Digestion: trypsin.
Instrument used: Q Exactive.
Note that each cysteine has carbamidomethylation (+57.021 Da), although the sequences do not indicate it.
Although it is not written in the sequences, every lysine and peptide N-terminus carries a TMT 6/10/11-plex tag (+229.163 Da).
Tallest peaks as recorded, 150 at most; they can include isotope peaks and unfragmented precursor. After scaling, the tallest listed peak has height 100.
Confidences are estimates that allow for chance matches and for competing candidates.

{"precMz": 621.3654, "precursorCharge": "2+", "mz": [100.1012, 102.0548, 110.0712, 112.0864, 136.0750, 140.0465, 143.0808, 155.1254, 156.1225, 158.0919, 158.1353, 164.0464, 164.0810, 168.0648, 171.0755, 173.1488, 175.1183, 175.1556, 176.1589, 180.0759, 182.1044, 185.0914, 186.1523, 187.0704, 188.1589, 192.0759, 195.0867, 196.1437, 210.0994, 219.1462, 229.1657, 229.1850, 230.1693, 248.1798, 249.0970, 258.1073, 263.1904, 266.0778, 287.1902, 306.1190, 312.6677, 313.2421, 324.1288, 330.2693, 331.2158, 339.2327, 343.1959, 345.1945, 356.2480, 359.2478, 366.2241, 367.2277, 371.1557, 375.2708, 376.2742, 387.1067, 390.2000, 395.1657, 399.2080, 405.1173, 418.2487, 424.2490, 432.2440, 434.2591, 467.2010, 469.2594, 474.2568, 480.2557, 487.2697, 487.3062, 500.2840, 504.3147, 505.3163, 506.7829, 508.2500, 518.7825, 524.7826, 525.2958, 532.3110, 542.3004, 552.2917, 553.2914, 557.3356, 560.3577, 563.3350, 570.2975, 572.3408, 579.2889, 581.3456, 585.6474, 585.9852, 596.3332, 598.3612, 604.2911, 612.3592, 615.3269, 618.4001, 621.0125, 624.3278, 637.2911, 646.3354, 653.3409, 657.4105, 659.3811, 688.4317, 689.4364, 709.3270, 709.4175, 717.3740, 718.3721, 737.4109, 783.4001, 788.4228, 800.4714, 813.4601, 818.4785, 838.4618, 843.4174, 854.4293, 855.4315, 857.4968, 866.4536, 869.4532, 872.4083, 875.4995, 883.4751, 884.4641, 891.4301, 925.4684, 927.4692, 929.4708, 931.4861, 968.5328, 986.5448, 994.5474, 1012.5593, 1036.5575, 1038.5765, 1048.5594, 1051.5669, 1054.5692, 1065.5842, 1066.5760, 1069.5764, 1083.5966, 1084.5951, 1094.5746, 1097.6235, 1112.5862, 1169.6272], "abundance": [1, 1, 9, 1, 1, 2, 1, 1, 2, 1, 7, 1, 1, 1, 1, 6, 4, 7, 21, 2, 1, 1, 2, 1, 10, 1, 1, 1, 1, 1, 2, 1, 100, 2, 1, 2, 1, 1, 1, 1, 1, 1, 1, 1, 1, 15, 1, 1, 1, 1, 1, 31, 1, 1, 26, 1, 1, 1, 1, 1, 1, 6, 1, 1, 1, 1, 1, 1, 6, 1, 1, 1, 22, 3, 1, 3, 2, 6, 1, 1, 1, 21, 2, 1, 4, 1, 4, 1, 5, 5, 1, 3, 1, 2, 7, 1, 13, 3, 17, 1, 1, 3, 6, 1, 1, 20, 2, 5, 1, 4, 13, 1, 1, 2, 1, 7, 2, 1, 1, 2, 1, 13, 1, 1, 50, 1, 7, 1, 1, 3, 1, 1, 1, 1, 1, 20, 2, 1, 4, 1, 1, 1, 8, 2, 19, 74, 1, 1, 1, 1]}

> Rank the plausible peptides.
HGEAIEK
Est. probability: 99%
Competing matches: n/a

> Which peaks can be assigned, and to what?
102.0548 immonium E, 110.0712 immonium H, 187.0704 internal-GE, 230.1693 cleaved tag, 258.1073 internal-GEA, 312.6677 b4++, 339.2327 a1, 359.2478 y1-NH3, 367.2277 b1, 376.2742 y1, 424.2490 b2, 487.3062 y2-H2O, 505.3163 y2, 525.2958 a3, 553.2914 b3, 596.3332 a4, 612.3592 parent-H2O++, 618.4001 y3, 624.3278 b4, 689.4364 y4, 709.4175 a5, 737.4109 b5, 800.4714 y5-H2O, 818.4785 y5, 838.4618 a6, 857.4968 y6-H2O, 866.4536 b6, 875.4995 y6

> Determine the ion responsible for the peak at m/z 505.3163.
At m/z 505.3163 the ion is y2, which denotes the last 2 residues (EK), charge 1+.

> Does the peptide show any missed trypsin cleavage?
No site was missed.

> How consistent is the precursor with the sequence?
Calc. m/z 621.3663, error -1.5 ppm.